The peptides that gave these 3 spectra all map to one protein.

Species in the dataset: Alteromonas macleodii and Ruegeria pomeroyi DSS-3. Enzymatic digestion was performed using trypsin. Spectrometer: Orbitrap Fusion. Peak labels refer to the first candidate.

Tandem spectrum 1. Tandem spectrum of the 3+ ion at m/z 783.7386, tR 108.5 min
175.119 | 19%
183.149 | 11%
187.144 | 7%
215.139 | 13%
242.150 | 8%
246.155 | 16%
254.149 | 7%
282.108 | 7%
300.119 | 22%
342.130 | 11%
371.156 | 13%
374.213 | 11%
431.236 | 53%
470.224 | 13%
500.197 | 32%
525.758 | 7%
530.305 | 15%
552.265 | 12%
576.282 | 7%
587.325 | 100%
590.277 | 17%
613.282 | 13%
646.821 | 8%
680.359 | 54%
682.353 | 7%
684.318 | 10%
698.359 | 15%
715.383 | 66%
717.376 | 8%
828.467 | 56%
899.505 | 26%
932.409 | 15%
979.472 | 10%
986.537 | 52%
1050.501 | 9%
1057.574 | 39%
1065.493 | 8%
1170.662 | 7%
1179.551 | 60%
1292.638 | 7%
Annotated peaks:
m/z 175.119: y1
m/z 242.150: int(LQ)
m/z 246.155: y2
m/z 282.108: int(PSD-H2O)
m/z 300.119: int(PSD)
m/z 342.130: int(PED)
m/z 371.156: int(PSDA)
m/z 374.213: y3
m/z 431.236: y4
m/z 470.224: b4
m/z 500.197: int(PSDAE)
m/z 525.758: b10^2+
m/z 530.305: y5
m/z 552.265: int(PEDPI)
m/z 587.325: y6
m/z 590.277: b11^2+
m/z 613.282: int(PSDAEI)
m/z 646.821: b12^2+
m/z 680.359: b6
m/z 698.359: y7-NH3
m/z 715.383: y7
m/z 828.467: y8
m/z 899.505: y9
m/z 979.472: b9
m/z 986.537: y10
m/z 1050.501: b10
m/z 1057.574: y11
m/z 1170.662: y12
m/z 1179.551: b11
m/z 1292.638: b12
Plausible peptides:
#1 KPEDPIPSDAEIASALQGVGQAR, probability 99%

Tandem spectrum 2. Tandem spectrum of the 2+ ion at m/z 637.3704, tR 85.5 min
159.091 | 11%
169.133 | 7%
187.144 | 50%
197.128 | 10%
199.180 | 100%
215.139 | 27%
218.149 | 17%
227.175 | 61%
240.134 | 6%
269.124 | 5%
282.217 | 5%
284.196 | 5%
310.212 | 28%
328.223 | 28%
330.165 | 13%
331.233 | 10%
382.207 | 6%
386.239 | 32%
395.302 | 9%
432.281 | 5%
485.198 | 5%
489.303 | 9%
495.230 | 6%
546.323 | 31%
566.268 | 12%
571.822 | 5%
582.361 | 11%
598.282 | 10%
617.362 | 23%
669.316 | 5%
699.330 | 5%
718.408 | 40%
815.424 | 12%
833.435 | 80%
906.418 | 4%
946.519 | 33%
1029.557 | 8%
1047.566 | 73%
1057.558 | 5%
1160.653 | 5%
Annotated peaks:
m/z 187.144: int(LT-CO)
m/z 197.128: int(LT-H2O)
m/z 199.180: a2
m/z 215.139: int(LT)
m/z 218.149: y2
m/z 227.175: b2
m/z 310.212: b3-H2O
m/z 328.223: b3
m/z 330.165: int(TLD)
m/z 331.233: y3
m/z 432.281: y4
m/z 489.303: y5
m/z 546.323: y6
m/z 571.822: y12-H2O^2+
m/z 617.362: y7
m/z 718.408: y8
m/z 815.424: y9-H2O
m/z 833.435: y9
m/z 946.519: y10
m/z 1029.557: y11-H2O
m/z 1047.566: y11
m/z 1160.653: y12
Plausible peptides:
#1 LLTLDTAGGTLAK, probability 99%

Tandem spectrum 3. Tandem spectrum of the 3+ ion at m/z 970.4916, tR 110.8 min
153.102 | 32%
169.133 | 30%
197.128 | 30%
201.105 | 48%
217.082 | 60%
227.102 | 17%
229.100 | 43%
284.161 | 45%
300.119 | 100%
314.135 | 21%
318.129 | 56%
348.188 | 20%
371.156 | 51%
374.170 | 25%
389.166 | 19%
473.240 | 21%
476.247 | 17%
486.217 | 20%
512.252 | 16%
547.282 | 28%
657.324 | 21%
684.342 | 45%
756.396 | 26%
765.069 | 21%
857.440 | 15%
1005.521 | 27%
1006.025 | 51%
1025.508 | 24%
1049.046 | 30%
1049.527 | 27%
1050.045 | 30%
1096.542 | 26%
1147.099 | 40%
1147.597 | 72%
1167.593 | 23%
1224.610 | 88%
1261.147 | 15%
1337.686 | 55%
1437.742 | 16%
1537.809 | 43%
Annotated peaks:
m/z 169.133: int(PV-CO)
m/z 197.128: int(PV)
m/z 201.105: int(PM-CO)
m/z 217.082: b2
m/z 227.102: int(PE)
m/z 229.100: int(PM)
m/z 284.161: int(PVS)
m/z 300.119: b3-H2O
m/z 314.135: int(SPE)
m/z 318.129: b3
m/z 348.188: y4
m/z 371.156: b4-H2O
m/z 374.170: int(PEF)
m/z 389.166: b4
m/z 473.240: int(PEFV)
m/z 476.247: y5
m/z 486.217: b5
m/z 512.252: int(PMPVS)
m/z 547.282: y6
m/z 657.324: int(PVSPEF)
m/z 684.342: y7
m/z 1005.521: y20^2+
m/z 1006.025: y20^2+ isotope
m/z 1025.508: y10
m/z 1049.046: y21^2+
m/z 1096.542: y11
m/z 1147.099: y23^2+
m/z 1147.597: y23^2+ isotope
m/z 1167.593: y12
m/z 1224.610: y13
m/z 1261.147: y25^2+
m/z 1337.686: y14
m/z 1537.809: y16
Plausible peptides:
#1 TDTAPMPVSPEFVTVIGAANQVHAQSGGK, probability 90%

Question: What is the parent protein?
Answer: FAD:protein FMN transferase (apbE, Q5LLK1, Ruegeria pomeroyi).

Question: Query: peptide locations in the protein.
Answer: TDTAPMPVSPEFVTVIGAANQVHAQSGGK (100-128), KPEDPIPSDAEIASALQGVGQAR (146-168), LLTLDTAGGTLAK (169-181).

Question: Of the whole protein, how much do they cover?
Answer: 65 of 361 residues (18%).